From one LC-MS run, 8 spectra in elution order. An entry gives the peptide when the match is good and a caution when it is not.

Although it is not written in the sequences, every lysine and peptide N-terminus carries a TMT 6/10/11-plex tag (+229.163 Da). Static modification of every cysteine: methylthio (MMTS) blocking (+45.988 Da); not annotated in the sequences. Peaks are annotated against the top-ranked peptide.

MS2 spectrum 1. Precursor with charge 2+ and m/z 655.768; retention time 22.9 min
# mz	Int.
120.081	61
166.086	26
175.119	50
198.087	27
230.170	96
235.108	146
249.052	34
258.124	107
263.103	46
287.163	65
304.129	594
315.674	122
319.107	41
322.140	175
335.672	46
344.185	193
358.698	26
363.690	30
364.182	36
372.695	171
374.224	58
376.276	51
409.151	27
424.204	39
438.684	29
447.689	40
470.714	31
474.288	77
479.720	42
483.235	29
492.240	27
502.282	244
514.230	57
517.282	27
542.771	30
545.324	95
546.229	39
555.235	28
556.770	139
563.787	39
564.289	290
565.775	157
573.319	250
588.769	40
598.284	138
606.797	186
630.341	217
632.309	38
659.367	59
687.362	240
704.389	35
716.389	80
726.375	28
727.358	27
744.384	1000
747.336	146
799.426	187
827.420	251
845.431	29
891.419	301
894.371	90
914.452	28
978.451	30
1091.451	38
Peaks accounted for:
166.086	y1
374.224	b2
502.282	b3
573.319	b4
630.341	b5
687.362	b6
744.384	b7
891.419	b8
978.451	b9
235.108	y2-98
322.140	y3-98
726.375	b7-18
727.358	b7-17
827.420	b8-64
914.452	b9-64
474.288	a3
545.324	a4
659.367	a6
716.389	a7
319.107	int(GGGM(ox))
120.081	immonium F
230.170	intact tag
Matches:
- GSQAGGGM(ox)SS(ph)F (prob. 0.98)

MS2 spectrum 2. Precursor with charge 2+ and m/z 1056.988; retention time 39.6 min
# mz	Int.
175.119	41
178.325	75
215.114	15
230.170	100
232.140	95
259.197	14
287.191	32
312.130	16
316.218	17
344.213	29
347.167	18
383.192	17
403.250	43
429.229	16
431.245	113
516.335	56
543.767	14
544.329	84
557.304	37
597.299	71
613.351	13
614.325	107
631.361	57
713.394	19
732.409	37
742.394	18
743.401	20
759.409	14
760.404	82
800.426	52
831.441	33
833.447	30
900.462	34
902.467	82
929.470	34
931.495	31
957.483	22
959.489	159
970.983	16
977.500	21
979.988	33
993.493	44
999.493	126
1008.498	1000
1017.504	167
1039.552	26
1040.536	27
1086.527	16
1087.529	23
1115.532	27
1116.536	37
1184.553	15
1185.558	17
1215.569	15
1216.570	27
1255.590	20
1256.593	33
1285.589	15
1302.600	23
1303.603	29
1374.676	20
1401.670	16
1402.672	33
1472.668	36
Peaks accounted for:
232.140	y2
347.167	y3
614.325	y6
713.394	y7
800.426	y8
929.470	y9
1115.532	y11
287.191	b1
344.213	b2
431.245	b3
544.329	b4
631.361	b5
760.404	b6
831.441	b7
215.114	y2-17
597.299	y6-17
1184.553	y12-98
1255.590	y13-98
613.351	b5-18
742.394	b6-18
900.462	b8-98
957.483	b9-98
1086.527	b10-98
1215.569	b11-98
1302.600	b12-98
1401.670	b13-98
259.197	a1
316.218	a2
403.250	a3
516.335	a4
732.409	a6
383.192	int(PLGD)
230.170	intact tag
1116.536	y11 isotope
1185.558	y12-98 isotope
1303.603	b12-98 isotope
Matches:
- GGSISEAS(ph)GEESVPLGDRG (prob. 0.99)

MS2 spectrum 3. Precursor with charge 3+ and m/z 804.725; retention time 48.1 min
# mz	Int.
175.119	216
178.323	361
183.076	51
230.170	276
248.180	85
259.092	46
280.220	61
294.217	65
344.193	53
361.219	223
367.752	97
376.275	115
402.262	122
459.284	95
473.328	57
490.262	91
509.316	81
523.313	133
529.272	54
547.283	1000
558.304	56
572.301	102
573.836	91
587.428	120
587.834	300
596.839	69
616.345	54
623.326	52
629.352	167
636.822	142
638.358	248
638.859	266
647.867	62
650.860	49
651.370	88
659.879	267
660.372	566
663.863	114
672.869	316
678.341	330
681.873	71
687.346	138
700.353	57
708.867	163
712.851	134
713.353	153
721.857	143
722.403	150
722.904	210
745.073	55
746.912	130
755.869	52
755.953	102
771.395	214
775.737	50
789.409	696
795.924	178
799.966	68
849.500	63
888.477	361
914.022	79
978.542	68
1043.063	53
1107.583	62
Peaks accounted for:
175.119	y1
361.219	y3
490.262	y4
547.283	y5
660.372	y6
789.409	y7
888.477	y8
587.428	b1
294.217	b1^2+
367.752	b2^2+
572.301	b5^2+
636.822	b6^2+
687.346	b7^2+
344.193	y3-17
529.272	y5-18
402.262	b3-98^2+
459.284	b4-98^2+
523.313	b5-98^2+
587.834	b6-98^2+
638.358	b7-98^2+
678.341	b7-18^2+
712.851	b8-98^2+
771.395	parent-98^3+
230.170	intact tag
638.859	b7-98^2+ isotope
713.353	b8-98^2+ isotope
Matches:
- KFS(ph)NQETCVEIGESVR via the M+2 peak (prob. 0.99)

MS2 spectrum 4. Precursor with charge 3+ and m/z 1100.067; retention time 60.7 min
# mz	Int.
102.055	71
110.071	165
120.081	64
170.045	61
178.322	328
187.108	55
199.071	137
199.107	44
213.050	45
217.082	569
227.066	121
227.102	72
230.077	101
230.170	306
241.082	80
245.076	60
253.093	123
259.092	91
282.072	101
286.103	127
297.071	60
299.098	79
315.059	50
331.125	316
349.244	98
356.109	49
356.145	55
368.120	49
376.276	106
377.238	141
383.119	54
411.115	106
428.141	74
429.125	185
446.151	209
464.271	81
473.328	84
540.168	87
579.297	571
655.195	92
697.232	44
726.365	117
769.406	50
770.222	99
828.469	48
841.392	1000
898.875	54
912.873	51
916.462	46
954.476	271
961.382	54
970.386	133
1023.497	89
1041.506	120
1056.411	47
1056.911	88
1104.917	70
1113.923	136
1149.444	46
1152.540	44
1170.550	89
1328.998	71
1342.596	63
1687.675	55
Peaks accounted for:
315.059	y2
377.238	b1
464.271	b2
579.297	b3
726.365	b4
841.392	b5
954.476	b6
1041.506	b7
1170.550	b8
1342.596	b10
1687.675	b13
912.873	b14^2+
970.386	b15^2+
1056.411	b17^2+
1113.923	b18^2+
1149.444	b19^2+
217.082	y2-98
331.125	y3-98
446.151	y4-98
1023.497	b7-18
1152.540	b8-18
961.382	b15-18^2+
1104.917	b18-18^2+
349.244	a1
230.077	int(ND)
253.093	int(DH)
368.120	int(DDH)
102.055	immonium E
110.071	immonium H
120.081	immonium F
230.170	intact tag
1056.911	b17^2+ isotope
Matches:
- FSDFDLSEGDDDDHDGDDAENDVDNS(ph)E (prob. 0.99)

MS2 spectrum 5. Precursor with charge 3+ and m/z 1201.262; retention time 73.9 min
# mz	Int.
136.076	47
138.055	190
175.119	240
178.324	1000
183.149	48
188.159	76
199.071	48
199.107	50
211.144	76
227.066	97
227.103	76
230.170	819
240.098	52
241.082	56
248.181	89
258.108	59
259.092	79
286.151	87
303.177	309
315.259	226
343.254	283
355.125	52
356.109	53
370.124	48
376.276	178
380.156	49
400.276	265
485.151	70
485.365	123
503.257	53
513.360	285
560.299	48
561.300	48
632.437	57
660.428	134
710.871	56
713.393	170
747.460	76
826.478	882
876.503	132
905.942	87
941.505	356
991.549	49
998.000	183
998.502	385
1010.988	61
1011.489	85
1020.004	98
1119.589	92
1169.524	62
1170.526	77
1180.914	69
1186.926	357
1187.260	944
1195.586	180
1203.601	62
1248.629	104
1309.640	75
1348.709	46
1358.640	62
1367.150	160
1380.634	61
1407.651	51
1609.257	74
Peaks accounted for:
175.119	y1
303.177	y2
503.257	y4
713.393	y6
826.478	y7
941.505	y8
1203.601	y10
343.254	b1
400.276	b2
513.360	b3
660.428	b4
747.460	b5
876.503	b6
1119.589	b8
1248.629	b9
286.151	y2-17
315.259	a1
485.365	a3
632.437	a4
136.076	immonium Y
230.170	intact tag
Matches:
- IGIFSENEEVTDRAYTGREFDDLPLAEQR via the M+2 peak (prob. 0.99)

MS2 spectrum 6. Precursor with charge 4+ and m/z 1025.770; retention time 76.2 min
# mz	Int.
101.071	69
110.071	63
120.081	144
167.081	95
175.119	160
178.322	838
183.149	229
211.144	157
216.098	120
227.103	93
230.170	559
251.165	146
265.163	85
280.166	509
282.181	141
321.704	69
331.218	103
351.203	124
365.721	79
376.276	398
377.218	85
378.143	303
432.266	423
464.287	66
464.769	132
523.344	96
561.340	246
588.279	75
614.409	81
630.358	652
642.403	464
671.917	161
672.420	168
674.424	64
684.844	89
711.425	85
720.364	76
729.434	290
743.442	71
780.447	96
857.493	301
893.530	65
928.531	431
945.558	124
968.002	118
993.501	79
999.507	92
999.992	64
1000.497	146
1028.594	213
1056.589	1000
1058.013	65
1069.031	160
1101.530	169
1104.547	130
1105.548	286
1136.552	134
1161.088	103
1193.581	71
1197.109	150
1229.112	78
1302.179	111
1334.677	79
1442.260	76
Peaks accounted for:
175.119	y1
630.358	y6
743.442	y7
671.917	y10^2+
999.992	y16^2+
1136.552	y19^2+
331.218	b1
432.266	b2
642.403	b4
729.434	b5
857.493	b6
928.531	b7
1056.589	b8
968.002	y16-64^2+
1104.547	y19-64^2+
711.425	b5-18
614.409	a4
1028.594	a8
282.181	int(PLA)
378.143	int(PLS(ph))
588.279	int(PLS(ph)PL)
101.071	immonium Q
230.170	intact tag
672.420	y10^2+ isotope
1000.497	y16^2+ isotope
Matches:
- TTPLSQAQPLS(ph)PLALASN(deam)SCASM(ox)DIEKIPGSTLR via the M+1 peak (prob. 0.70)
- TTPLSQAQPLS(ph)PLALASNSCASM(ox)DIEKIPGSTLR via the M+2 peak (prob. 0.15)
- anything else (prob. 0.15)
The 1 Da shift has two readings: isotope or deamidation.

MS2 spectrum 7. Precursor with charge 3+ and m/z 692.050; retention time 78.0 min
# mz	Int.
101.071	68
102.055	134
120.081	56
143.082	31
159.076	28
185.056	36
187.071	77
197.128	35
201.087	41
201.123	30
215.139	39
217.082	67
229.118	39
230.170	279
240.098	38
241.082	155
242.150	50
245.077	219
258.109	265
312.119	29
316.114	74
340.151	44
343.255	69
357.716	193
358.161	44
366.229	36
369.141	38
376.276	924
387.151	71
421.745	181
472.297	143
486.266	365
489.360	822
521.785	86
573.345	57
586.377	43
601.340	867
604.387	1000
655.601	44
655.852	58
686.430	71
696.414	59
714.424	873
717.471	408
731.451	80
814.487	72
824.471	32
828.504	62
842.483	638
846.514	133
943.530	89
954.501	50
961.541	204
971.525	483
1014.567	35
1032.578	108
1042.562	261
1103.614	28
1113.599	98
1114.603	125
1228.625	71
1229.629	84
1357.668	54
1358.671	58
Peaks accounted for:
376.276	y1
489.360	y2
604.387	y3
717.471	y4
846.514	y5
961.541	y6
1032.578	y7
1103.614	y8
343.255	b1
472.297	b2
601.340	b3
714.424	b4
842.483	b5
971.525	b6
1042.562	b7
1113.599	b8
1228.625	b9
1357.668	b10
586.377	y3-18
828.504	y5-18
943.530	y6-18
1014.567	y7-18
696.414	b4-18
824.471	b5-18
954.501	b6-17
573.345	a3
686.430	a4
814.487	a5
143.082	int(AA)
159.076	int(AD-28)
187.071	int(AD)
201.087	int(EA)
201.123	int(LD-28)
217.082	int(DE-28)
229.118	int(LD)
240.098	int(QE-18)
242.150	int(LQ)
245.077	int(DE)
258.109	int(QE)
316.114	int(ADE)
340.151	int(DEL-18)
358.161	int(DEL)
387.151	int(EAAD)
101.071	immonium Q
102.055	immonium E
230.170	intact tag
1114.603	b8 isotope
1229.629	b9 isotope
1358.671	b10 isotope
Matches:
- LQ(deam)ELQEAADELDLK (prob. 0.99)

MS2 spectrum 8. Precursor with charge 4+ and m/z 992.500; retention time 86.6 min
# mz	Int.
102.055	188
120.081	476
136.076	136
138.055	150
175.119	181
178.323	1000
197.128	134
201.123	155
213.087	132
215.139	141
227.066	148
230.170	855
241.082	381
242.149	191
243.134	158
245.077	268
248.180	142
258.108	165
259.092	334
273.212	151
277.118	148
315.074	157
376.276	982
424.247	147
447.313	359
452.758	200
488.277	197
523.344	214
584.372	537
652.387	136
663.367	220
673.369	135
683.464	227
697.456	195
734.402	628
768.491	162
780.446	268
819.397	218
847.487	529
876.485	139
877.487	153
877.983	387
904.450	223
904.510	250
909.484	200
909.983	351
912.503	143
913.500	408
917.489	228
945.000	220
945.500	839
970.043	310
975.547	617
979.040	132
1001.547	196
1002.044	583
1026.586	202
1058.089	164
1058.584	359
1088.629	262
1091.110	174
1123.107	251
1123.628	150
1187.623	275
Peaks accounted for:
376.276	y1
447.313	y2
584.372	y3
697.456	y4
768.491	y5
917.489	y6
819.397	y12^2+
904.450	y14^2+
663.367	b4
734.402	b5
847.487	b6
904.510	b7
975.547	b8
1088.629	b9
242.149	int(AIG)
102.055	immonium E
120.081	immonium F
136.076	immonium Y
230.170	intact tag
Matches:
- FQSAAIGALQEAS(ph)EAYLVGLFEDTN(deam)LCAIHAK via the M+1 peak (prob. 0.50)
- FQSAAIGALQEASEAY(ph)LVGLFEDTNLCAIHAK via the M+2 peak (prob. 0.25)
- FQSAAIGALQEAS(ph)EAYLVGLFEDTNLCAIHAK via the M+2 peak (prob. 0.10)
- FQSAAIGALQEASEAYLVGLFEDT(ph)NLCAIHAK via the M+2 peak (prob. 0.05)

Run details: Organism of origin: Mus musculus. The study asks how the natural compound Corylin delays aging in mice, using proteome, phosphoproteome and lysine acetylome profiling of quadriceps, kidney and liver from male and female mice. Young, aged, and aged Corylin-treated mice are compared, with samples multiplexed by TMT 10-plex labeling alongside a pooled reference channel. These runs are the phosphoproteome part. Recorded for this sample: strain: C57BL/6J; material: quadriceps muscle; extract: TiO2 phosphopeptide enrichment (acetyl-lysine flow-through); sex: male; mixed groups: young, aged, aged + Corylin, pooled reference. Digestion of the proteins employed trypsin. For these measurements the instrument was Orbitrap Fusion Lumos.